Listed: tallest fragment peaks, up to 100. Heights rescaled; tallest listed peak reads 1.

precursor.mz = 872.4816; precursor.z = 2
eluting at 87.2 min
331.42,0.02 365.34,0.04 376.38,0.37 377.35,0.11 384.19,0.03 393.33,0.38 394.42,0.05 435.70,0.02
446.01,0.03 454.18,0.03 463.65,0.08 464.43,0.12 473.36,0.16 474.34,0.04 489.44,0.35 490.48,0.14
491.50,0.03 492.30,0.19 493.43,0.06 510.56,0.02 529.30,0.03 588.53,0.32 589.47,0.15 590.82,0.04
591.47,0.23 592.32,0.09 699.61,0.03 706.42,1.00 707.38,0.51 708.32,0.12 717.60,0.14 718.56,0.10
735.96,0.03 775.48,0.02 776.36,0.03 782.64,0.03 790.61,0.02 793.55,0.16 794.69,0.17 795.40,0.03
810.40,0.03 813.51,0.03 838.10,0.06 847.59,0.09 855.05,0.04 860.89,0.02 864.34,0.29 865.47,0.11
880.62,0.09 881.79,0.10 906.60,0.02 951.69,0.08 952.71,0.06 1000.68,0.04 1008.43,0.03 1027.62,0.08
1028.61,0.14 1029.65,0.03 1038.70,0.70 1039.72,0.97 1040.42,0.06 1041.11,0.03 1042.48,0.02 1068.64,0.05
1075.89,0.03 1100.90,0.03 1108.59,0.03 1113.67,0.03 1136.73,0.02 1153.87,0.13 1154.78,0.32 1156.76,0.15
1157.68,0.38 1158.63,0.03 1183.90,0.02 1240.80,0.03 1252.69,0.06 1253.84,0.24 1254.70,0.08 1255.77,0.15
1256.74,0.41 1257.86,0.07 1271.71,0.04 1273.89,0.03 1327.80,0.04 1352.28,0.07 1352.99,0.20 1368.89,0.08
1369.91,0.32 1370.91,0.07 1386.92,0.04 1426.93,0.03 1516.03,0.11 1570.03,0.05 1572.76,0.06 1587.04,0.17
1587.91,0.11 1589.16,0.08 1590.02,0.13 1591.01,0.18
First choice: (+229.16)-M(+31.99)VVDSAYEVIK(+229.16), good, 90%
Elemental formula: C72[13C]8H132N14[15N]2O24S; Theoretical neutral mass: 1742.9530 Da; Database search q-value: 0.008; Protein: L-lactate dehydrogenase B chain (Ldhb, P16125); Observed mass: 1742.949 Da; Order taken from the database: none
Peaks accounted for: 365.34 = a1, 376.38 = y1, 377.35 = y1 M+1, 393.33 = b1, 394.42 = b1 M+1, 464.43 = a2, 489.44 = y2, 490.48 = y2 M+1, 492.30 = b2, 493.43 = b2 M+1, 588.53 = y3, 589.47 = y3 M+1, 591.47 = b3, 592.32 = b3 M+1, 699.61 = y4-18, 706.42 = b4, 707.38 = b4 M+1, 717.60 = y4, 775.48 = b5-18, 793.55 = b5, 880.62 = y5, 951.69 = y6, 952.71 = y6 M+1, 1027.62 = b7, 1038.70 = y7, 1136.73 = y8-17, 1153.87 = y8, 1156.76 = b8, 1255.77 = b9, 1368.89 = b10

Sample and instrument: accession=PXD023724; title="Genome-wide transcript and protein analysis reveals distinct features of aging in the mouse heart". The sample was sourced from Mus musculus. Whole hearts lysed in SDS buffer, reduced/alkylated, methanol/chloroform precipitated, Lys-C/trypsin digested, TMT 10-plex labelled, basic reversed-phase fractionated into 24 fractions, LC-MS/MS on Orbitrap Fusion. Recorded for this sample: strain: Diversity Outbred; material: heart; mixed in run: 10 mice of ages 6, 12 and 18 months, both sexes. enzyme=trypsin. The measurements used Orbitrap Fusion as the mass spectrometer and CID for fragmentation. The fragment scans are low resolution (about ±0.5 m/z).